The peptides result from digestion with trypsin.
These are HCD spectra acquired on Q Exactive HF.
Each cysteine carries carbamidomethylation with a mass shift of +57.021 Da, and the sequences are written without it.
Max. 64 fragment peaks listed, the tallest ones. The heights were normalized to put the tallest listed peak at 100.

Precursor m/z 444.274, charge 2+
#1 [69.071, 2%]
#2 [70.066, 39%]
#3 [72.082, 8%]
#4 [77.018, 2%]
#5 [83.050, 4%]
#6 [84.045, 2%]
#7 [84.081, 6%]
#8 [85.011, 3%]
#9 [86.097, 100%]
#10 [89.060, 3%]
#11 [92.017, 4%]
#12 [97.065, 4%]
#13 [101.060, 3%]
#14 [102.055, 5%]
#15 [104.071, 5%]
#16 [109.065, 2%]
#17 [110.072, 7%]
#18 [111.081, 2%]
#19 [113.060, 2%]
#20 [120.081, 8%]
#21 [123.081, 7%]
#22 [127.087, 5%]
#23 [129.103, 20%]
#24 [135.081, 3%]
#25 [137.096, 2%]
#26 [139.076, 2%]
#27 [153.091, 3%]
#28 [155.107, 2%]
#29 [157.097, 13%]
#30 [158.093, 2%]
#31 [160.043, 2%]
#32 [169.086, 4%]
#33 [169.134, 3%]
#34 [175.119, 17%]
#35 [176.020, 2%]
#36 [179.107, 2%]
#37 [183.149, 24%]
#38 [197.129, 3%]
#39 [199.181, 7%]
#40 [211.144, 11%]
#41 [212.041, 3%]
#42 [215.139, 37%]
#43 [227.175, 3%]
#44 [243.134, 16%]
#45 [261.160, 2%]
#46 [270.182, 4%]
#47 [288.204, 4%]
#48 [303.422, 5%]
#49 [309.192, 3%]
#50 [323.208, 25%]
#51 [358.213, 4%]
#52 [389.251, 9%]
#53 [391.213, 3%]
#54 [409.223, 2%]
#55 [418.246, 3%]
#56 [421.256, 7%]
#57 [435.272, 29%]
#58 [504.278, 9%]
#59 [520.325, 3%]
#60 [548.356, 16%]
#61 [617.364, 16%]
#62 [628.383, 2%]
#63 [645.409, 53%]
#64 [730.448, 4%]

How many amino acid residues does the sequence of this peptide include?
7 amino acid residues.

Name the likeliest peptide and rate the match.
1. IEPIFLR (prob. 0.98)

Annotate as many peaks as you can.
{"y1": 175.12, "y2": 288.20, "y3": 435.27, "y4": 548.36, "y5": 645.41, "y5 2+": 323.21, "b2": 243.13, "y1-NH3": 158.09, "y3-NH3": 418.25, "y5-NH3": 628.38, "a2": 215.14, "int. PI-CO": 183.15, "int. PI": 211.14, "int. IF": 261.16, "int. PIF": 358.21, "Imm-P": 70.07, "Imm-E-H2O": 84.05, "Imm-L/I": 86.10, "Imm-E": 102.06, "Imm-F": 120.08}

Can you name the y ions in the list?
y1, y2, y3, y4 and y5.